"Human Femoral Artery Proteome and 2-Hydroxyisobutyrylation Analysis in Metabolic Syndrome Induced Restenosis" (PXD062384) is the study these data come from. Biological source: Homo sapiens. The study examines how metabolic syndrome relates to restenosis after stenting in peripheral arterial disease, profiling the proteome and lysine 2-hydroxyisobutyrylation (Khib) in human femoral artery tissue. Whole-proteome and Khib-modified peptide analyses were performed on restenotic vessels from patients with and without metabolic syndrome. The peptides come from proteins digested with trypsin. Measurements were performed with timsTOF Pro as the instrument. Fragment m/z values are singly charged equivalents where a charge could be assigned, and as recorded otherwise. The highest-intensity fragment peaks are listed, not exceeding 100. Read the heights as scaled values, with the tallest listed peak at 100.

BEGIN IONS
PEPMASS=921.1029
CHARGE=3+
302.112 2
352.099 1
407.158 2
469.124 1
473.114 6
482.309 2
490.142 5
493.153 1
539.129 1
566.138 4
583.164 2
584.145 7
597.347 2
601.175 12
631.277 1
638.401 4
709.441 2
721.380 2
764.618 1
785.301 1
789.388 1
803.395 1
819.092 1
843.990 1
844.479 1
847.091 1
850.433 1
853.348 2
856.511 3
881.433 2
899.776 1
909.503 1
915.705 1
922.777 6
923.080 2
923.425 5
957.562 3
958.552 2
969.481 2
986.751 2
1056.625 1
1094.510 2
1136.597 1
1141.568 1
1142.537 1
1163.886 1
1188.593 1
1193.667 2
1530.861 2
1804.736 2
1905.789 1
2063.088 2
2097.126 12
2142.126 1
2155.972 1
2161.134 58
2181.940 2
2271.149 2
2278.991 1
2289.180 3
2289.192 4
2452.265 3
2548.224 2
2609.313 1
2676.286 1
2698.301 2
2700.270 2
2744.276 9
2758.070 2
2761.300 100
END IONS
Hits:
- C(cys)SYQPTM(ox)EGVHTVHVTFAGVPIPR	65%
- C(cys)SYQP(ox)TMEGVHTVHVTFAGVPIPR	20%
Localization is not certain.
Protein match: Filamin-A (FLNA, P21333)
Residues: 444-467
Measured neutral mass: 2760.287 Da
Peak labels (top candidate):
m/z 482.309: y(4)+
m/z 638.401: y(6)+
m/z 709.441: y(7)+
m/z 856.511: y(8)+
m/z 957.562: y(9)+
m/z 1056.625: y(10)+
m/z 1193.667: y(11)+
m/z 597.347: y(11)++
m/z 1530.861: y(14)+
m/z 843.990: y(16)++
m/z 2161.134: y(20)+
m/z 2289.180: y(21)+
m/z 2452.265: y(22)+
m/z 473.114: b(3)+
m/z 601.175: b(4)+
m/z 853.348: b(14)++
m/z 1804.736: b(15)+
m/z 1905.789: b(16)+
m/z 2097.126: y(20)-CH4SO+
m/z 2271.149: y(21)-H2O+
m/z 1136.597: y(21)-NH3++
m/z 583.164: b(4)-H2O+
m/z 584.145: b(4)-NH3+
m/z 899.776: precursor-CH4SO+++
m/z 2761.300: precursor+
m/z 631.277: int PTM(ox)EGV